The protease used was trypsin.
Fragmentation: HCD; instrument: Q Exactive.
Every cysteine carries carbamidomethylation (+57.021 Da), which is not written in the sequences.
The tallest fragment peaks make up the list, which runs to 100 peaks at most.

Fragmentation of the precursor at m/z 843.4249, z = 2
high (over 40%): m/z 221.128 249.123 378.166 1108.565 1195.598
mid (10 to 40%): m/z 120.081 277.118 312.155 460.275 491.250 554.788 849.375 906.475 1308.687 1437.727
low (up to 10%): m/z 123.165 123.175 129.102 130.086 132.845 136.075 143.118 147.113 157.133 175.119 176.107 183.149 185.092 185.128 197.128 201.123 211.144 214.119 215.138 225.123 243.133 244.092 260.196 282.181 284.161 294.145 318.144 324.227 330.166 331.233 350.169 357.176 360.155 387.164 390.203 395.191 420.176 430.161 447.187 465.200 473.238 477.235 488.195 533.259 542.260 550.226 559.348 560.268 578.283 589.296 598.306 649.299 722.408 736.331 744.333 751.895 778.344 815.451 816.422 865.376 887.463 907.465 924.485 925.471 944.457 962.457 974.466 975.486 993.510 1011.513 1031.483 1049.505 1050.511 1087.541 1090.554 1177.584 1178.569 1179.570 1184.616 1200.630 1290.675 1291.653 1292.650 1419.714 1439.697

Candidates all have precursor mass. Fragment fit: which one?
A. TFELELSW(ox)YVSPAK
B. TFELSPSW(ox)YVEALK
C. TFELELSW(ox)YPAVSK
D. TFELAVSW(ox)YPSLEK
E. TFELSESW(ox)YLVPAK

Answer: B (TFELSPSW(ox)YVEALK). Totals of matched b and y ions: 9 for A, 18 for B, 9 for C, 8 for D and 11 for E.

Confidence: good, 90%
Peak annotations: 1108.57 [y9], 221.13 [a2], 249.12 [b2], 378.17 [b3], 1195.60 [y10], 1308.69 [y11], 1437.73 [y12], 906.48 [y7-H2O], 120.08 [imm(F)], 277.12 [internal FE], 460.28 [y4], 491.25 [b4], 312.16 [internal ELS-H2O], 554.79 [y9++], 215.14 [internal EL-CO], 722.41 [y6], 1011.51 [y8], 578.28 [b5], 559.35 [y5], 1090.55 [y9-H2O], 390.20 [internal FEL], 243.13 [internal EL], 147.11 [y1], 1419.71 [y12-H2O], 387.16 [internal PSW(ox)], 907.47 [y7-NH3], 201.12 [internal LS], 331.23 [y3], 360.16 [b3-H2O], 136.08 [imm(Y)], 778.34 [internal PSW(ox)YVE], 560.27 [b5-H2O], 330.17 [internal ELS], 1179.57 [y10-NH3 iso1], 1177.58 [y10-H2O], 598.31 [y10++], 157.13 [internal AL-CO], 1292.65 [y11-NH3 iso1], 1178.57 [y10-NH3], 225.12 [internal EL-H2O], 649.30 [internal PSW(ox)YV], 550.23 [internal PSW(ox)Y], 1291.65 [y11-NH3], 924.49 [y7], 185.09 [internal SP], 129.10 [y1-H2O], 473.24 [b4-H2O], 993.51 [y8-H2O], 589.30 [y10-H2O++], 185.13 [internal AL], 130.09 [y1-NH3], 260.20 [y2], 1290.68 [y11-H2O], 350.17 [a3], 477.24 [internal FELS]